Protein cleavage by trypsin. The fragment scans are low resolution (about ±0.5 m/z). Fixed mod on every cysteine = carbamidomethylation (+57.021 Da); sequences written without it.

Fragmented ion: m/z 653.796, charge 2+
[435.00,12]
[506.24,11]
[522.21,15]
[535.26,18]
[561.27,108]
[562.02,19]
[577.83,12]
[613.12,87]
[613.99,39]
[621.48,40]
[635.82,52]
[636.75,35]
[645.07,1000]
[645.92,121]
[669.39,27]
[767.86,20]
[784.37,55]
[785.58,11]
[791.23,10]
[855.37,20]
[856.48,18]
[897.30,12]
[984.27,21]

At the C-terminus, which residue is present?
R, arginine.

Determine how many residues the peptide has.
It contains 11 residues.

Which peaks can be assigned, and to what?
y5 = 621.48; y6 +Y = 784.37; y7 +A = 855.37; y8 +E = 984.27; y9^2 +H = 561.27; b6-NH3 = 669.39; precursor-H2O^2 = 645.07

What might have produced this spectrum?
1. QGHEAYVEM(+15.99)AR (near certain)

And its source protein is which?
PH-interacting protein (PHIP, Q8WWQ0), residues 969 to 979.

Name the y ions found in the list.
y5, y6, y7, y8 and y9.

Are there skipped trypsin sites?
No, none.

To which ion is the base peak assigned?
m/z 645.07 is due to precursor-H2O^2, that is, the whole peptide after loss of water.